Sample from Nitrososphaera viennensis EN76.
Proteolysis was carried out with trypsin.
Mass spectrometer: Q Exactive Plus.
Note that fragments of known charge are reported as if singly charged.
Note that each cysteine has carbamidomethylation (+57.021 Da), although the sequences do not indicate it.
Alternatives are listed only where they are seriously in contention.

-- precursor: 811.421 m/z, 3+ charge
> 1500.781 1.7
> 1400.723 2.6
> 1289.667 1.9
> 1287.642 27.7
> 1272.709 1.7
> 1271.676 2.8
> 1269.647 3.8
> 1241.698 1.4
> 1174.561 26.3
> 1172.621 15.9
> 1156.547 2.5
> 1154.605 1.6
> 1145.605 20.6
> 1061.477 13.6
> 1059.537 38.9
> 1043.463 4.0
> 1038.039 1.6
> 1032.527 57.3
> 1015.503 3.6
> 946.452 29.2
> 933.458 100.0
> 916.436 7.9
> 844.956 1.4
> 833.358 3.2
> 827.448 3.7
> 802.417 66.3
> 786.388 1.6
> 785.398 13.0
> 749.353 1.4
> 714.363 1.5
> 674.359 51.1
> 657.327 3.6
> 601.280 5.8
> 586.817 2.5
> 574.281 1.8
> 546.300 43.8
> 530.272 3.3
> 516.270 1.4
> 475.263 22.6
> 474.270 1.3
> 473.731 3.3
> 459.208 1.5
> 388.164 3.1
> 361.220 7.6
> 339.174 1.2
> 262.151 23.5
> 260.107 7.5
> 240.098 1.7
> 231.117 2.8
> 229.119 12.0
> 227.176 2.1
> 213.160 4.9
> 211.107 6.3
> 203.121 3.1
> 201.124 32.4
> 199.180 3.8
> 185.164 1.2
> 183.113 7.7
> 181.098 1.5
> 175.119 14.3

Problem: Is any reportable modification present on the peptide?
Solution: Modifications to report: none.

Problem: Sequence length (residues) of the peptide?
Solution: Residues: 21.

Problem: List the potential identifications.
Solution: EVPTFKEDDILLVMQQANVSR
ID confidence: almost certain

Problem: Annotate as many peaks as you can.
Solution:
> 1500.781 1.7 unassigned
> 1400.723 2.6 b12
> 1289.667 1.9 unassigned
> 1287.642 27.7 b11
> 1272.709 1.7 unassigned
> 1271.676 2.8 unassigned
> 1269.647 3.8 b11-H2O
> 1241.698 1.4 unassigned
> 1174.561 26.3 b10
> 1172.621 15.9 unassigned
> 1156.547 2.5 b10-H2O
> 1154.605 1.6 unassigned
> 1145.605 20.6 y10
> 1061.477 13.6 b9
> 1059.537 38.9 unassigned
> 1043.463 4.0 b9-H2O
> 1038.039 1.6 unassigned
> 1032.527 57.3 y9
> 1015.503 3.6 y9-NH3
> 946.452 29.2 b8
> 933.458 100.0 y8
> 916.436 7.9 y8-NH3
> 844.956 1.4 unassigned
> 833.358 3.2 unassigned
> 827.448 3.7 unassigned
> 802.417 66.3 y7
> 786.388 1.6 unassigned
> 785.398 13.0 y7-NH3
> 749.353 1.4 unassigned
> 714.363 1.5 unassigned
> 674.359 51.1 y6
> 657.327 3.6 y6-NH3
> 601.280 5.8 unassigned
> 586.817 2.5 unassigned
> 574.281 1.8 unassigned
> 546.300 43.8 y5
> 530.272 3.3 unassigned
> 516.270 1.4 unassigned
> 475.263 22.6 y4
> 474.270 1.3 PTFK internal
> 473.731 3.3 b8 2+
> 459.208 1.5 unassigned
> 388.164 3.1 MQQ internal
> 361.220 7.6 y3
> 339.174 1.2 unassigned
> 262.151 23.5 y2
> 260.107 7.5 MQ internal
> 240.098 1.7 unassigned
> 231.117 2.8 VM internal
> 229.119 12.0 b2
> 227.176 2.1 IL internal
> 213.160 4.9 LV internal
> 211.107 6.3 b2-H2O
> 203.121 3.1 VM-CO internal
> 201.124 32.4 a2
> 199.180 3.8 IL-CO internal
> 185.164 1.2 LV-CO internal
> 183.113 7.7 unassigned
> 181.098 1.5 unassigned
> 175.119 14.3 y1

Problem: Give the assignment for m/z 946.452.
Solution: The peak at m/z 946.452 belongs to b8, i.e. the first 8 residues (EVPTFKED), charge 1+.